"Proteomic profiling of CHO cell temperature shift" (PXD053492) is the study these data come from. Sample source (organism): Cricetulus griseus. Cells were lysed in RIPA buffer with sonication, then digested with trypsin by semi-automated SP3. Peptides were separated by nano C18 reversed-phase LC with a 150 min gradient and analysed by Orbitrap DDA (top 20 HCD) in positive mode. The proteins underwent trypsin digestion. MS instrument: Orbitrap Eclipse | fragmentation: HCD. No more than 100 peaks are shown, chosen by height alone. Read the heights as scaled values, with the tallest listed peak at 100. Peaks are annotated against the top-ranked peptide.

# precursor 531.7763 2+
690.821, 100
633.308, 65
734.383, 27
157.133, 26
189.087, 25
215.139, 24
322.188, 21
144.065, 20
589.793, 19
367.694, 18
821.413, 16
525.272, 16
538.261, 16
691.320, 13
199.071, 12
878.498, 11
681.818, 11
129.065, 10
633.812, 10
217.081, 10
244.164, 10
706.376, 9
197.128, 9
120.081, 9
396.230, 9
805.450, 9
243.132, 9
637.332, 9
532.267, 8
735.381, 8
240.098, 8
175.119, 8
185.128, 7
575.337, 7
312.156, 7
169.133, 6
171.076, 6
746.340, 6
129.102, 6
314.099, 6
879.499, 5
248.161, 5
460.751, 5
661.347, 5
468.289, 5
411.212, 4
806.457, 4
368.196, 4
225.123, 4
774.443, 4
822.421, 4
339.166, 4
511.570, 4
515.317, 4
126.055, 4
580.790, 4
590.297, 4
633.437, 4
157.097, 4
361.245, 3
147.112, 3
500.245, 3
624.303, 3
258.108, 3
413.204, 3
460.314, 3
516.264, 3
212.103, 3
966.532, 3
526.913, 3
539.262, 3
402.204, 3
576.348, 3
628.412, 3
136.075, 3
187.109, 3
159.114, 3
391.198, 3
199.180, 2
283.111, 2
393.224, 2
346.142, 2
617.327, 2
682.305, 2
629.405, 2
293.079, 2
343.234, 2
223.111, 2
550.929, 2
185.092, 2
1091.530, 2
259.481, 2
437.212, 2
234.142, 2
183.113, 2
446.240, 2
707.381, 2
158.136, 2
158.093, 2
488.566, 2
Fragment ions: 706.376 y6+, 805.450 y7+, 240.098 b2-H2O+, 575.337 y5+, 129.102 y1-H2O+, 248.161 y2+, 806.457 y7+ isotope, 339.166 b3-H2O+, 361.245 y3+, 147.112 y1+, 258.108 b2+, 460.314 y4+, 343.234 y3-H2O+, 707.381 y6+ isotope
Shortlist:
#1 EQVMDVLTK 0.90
Calculated mass: 1061.5427 Da
Measured neutral mass: 1061.538 Da